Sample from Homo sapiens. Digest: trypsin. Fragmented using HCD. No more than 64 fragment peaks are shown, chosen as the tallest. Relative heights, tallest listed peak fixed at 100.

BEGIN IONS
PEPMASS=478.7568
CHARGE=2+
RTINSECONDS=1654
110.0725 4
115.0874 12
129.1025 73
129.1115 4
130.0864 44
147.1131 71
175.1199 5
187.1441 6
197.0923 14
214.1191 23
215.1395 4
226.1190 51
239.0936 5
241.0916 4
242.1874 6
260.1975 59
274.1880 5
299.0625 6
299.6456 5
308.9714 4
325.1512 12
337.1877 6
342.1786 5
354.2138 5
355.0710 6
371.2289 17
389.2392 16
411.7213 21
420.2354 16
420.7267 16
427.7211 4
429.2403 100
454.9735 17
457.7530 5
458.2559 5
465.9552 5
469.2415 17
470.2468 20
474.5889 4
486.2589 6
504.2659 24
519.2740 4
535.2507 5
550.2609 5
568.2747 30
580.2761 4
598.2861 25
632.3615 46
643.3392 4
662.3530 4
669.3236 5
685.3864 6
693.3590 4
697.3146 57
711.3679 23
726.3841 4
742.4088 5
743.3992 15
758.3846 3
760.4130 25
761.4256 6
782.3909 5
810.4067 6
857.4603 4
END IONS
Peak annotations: 147.1131 is y1, 260.1975 is y2, 389.2392 is y3, 504.2659 is y4, 632.3615 is y5, 760.4130 is y6, 429.2403 is y7++, 197.0923 is b2, 325.1512 is b3, 568.2747 is b5, 697.3146 is b6, 810.4067 is b7, 129.1025 is y1-H2O, 130.0864 is y1-NH3, 242.1874 is y2-H2O, 371.2289 is y3-H2O, 486.2589 is y4-H2O, 742.4088 is y6-H2O, 743.3992 is y6-NH3, 420.2354 is y7-H2O++, 420.7267 is y7-NH3++, 550.2609 is b5-H2O, 669.3236 is a6, 470.2468 is precursor-NH3++, 226.1190 is internal PQ, 354.2138 is internal PQK, 469.2415 is internal PQKD, 598.2861 is internal PQKDE, 711.3679 is internal PQKDEL
Shortlist: {"(ac)-GPQKDELK": 0.99}
PTMs: acetylation on the N-terminus | Theoretical neutral mass: 955.4975 Da | Matched intensity: 79% | Protein match: CUE domain-containing protein 2 (CUEDC2, Q9H467) | Species: Homo sapiens | Measured neutral mass: 955.499 Da